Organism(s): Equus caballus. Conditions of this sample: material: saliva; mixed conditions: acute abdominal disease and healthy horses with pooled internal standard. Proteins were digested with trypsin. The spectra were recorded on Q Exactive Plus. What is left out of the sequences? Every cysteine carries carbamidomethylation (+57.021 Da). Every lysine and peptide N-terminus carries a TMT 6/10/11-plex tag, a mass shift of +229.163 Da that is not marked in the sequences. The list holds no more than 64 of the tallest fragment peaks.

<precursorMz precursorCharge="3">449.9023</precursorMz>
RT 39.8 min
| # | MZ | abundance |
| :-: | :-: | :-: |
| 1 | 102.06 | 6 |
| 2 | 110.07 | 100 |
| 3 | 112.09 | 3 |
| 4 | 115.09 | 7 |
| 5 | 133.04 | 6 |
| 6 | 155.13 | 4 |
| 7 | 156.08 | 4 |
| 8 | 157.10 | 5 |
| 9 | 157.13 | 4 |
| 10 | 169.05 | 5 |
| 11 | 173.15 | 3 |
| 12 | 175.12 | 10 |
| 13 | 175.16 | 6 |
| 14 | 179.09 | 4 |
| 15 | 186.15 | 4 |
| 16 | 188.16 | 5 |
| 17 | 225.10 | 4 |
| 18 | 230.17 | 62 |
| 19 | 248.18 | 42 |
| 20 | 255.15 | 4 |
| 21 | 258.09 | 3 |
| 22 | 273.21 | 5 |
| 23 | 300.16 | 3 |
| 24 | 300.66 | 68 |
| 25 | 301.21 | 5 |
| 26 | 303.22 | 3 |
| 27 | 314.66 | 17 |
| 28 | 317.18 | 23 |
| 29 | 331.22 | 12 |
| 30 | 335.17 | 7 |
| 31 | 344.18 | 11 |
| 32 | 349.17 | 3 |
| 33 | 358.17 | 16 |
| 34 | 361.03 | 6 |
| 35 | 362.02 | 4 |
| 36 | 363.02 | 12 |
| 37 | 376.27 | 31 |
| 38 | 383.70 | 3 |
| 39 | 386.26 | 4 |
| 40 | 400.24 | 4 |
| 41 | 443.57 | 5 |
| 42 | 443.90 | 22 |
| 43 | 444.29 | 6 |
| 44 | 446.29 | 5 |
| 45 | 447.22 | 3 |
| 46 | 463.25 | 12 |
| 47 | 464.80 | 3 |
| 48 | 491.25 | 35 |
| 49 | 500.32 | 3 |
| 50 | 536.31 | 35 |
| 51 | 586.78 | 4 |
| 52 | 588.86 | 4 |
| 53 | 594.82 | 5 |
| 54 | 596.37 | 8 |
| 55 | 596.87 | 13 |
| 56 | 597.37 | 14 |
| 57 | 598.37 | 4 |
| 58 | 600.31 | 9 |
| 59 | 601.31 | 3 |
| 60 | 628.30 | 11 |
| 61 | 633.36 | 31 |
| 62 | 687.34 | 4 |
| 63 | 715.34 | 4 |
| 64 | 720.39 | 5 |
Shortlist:
1) TCHSPCK | 98%
Modified residues: only the fixed ones | Theoretical neutral mass: 1346.6841 Da | Share of listed intensity explained: 58% | Cleavages seen: 6 of 6 | Source protein: Polymeric immunoglobulin receptor (PIGR, A0A9L0T780) | Protein's organism: Equus caballus | Peptide ends: one end was not made by the enzyme | Order not shown by the fragments: none
Annotation:
- imm H, 110.07
- imm C(cam), 133.04
- int HS, 225.10
- whole tag, 230.17
- int PC, 258.09
- a1, 303.22
- b3^2, 314.66
- y3^2, 317.18
- b1, 331.22
- b4-H2O^2, 349.17
- b4^2, 358.17
- y1, 376.27
- precursor-H2O^3, 443.90
- a2, 463.25
- b2, 491.25
- y2, 536.31
- a3, 600.31
- b3, 628.30
- y3, 633.36
- a4, 687.34
- b4, 715.34
- y4, 720.39